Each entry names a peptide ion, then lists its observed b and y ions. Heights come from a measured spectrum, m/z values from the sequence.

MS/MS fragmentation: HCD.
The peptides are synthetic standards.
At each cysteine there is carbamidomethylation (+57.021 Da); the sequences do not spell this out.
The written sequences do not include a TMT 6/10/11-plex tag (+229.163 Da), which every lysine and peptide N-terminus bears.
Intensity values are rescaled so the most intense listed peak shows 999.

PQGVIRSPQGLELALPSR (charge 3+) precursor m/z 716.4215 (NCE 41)
175.1190;999 y1,
262.1510;74 y2,
359.2037;712 y3,
440.7820;266 b6^2+,
455.2816;276 b2,
472.2878;330 y4,
484.2979;106 b7^2+,
512.3030;446 b3,
532.8243;32 b8^2+,
543.3250;298 y5,
596.8536;42 b9^2+,
611.3714;786 b4,
625.3644;234 b10^2+,
656.4090;468 y6,
681.9064;181 b11^2+,
712.4044;42 y13^2+,
724.4555;308 b5,
746.4277;786 b12^2+,
785.4516;244 y7,
802.9697;351 b13^2+,
818.4807;32 y15^2+,
838.4883;276 b14^2+,
846.9914;53 y16^2+,
895.0303;53 b15^2+,
898.5356;96 y8,
955.5571;266 y9,
987.0727;181 b17^2+,
1083.6157;42 y10,
1180.6685;234 y11,
1267.7004;117 y12,
1491.8481;42 b12

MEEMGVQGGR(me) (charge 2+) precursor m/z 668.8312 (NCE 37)
189.1346;579 y1,
246.1561;50 y2,
303.1775;150 y3,
361.2107;430 b1,
431.2361;110 y4,
490.2533;420 b2,
530.3045;50 y5,
587.3260;260 y6,
619.2959;569 b3,
718.3665;340 y7,
750.3364;290 b4,
807.3578;999 b5,
847.4091;350 y8,
906.4263;529 b6,
976.4517;360 y9,
1034.4849;240 b7,
1091.5062;150 b8,
1148.5277;170 b9

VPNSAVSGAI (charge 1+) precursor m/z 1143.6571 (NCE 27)
329.2386;629 b1,
426.2914;20 b2,
446.2609;20 y5,
540.3343;80 b3,
604.3301;10 y7,
627.3663;120 b4,
698.4034;300 b5,
797.4719;519 b6,
815.4258;999 y9,
884.5039;250 b7,
941.5254;140 b8,
1012.5625;360 b9

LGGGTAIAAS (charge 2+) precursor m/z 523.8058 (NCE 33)
106.0499;30 y1,
177.0870;80 y2,
248.1241;10 y3,
343.2543;10 b1,
514.3187;20 b4,
615.3663;160 b5,
686.4034;999 b6,
799.4875;280 b7,
870.5247;130 b8

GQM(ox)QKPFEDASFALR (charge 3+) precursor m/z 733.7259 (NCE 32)
175.1190;666 y1,
524.3047;833 b5^2+,
664.3777;999 y6,
755.4168;166 y11^2+,
768.4001;666 b9^2+,
779.4046;166 y7,
847.4346;166 b11^2+,
920.9688;166 b12^2+,
956.4874;333 b13^2+,
956.9930;333 y14^2+,
1013.0294;166 b14^2+,
1152.5684;666 y10

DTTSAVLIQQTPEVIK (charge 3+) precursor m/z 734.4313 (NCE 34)
345.1971;16 b1,
376.2757;333 y1,
407.7654;190 y5^2+,
446.2448;16 b2,
458.2893;16 y6^2+,
489.3598;285 y2,
547.2925;32 b3,
588.4282;190 y3,
634.3245;32 b4,
705.3616;349 b5,
717.4708;95 y4,
804.4301;698 b6,
814.5236;999 y5,
915.5712;190 y6,
917.5141;650 b7,
1030.5981;301 b8,
1043.6299;63 y7,
1158.6567;95 b9,
1171.6884;48 y8,
1286.7153;48 b10,
1387.7631;32 b11

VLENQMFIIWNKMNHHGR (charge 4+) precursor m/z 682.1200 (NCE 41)
175.1190;290 y1,
232.1404;140 y2,
251.1187;80 y6^3+,
329.2386;519 b1,
369.1993;200 y3,
370.2047;30 y7^3+,
442.3227;849 b2,
506.2582;140 y4,
554.8034;80 y7^2+,
571.3653;999 b3,
611.8249;250 y8^2+,
620.3011;70 y5,
685.4082;719 b4,
704.8645;689 y9^2+,
751.3417;130 y6,
761.4066;619 y10^2+,
813.4668;999 b5,
817.9486;330 y11^2+,
891.4828;310 y12^2+,
944.5073;529 b6,
957.0031;70 y13^2+,
1091.5757;170 b7,
1108.5995;100 y7,
1204.6598;70 b8,
1222.6425;130 y8,
1408.7218;80 y9

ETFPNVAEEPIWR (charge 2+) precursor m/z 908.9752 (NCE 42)
175.1190;509 y1,
359.2128;829 b1,
361.1983;150 y2,
460.2605;749 b2,
474.2823;30 y3,
571.3351;999 y4,
607.3289;589 b3,
700.3777;240 y5,
818.4246;519 b5,
829.4203;30 y6,
900.4574;110 y7,
917.4930;160 b6,
988.5301;90 b7,
999.5258;70 y8,
1113.5687;70 y9,
1117.5728;90 b8,
1210.6215;330 y10,
1246.6154;80 b9,
1357.6899;90 y11,
1458.7375;110 y12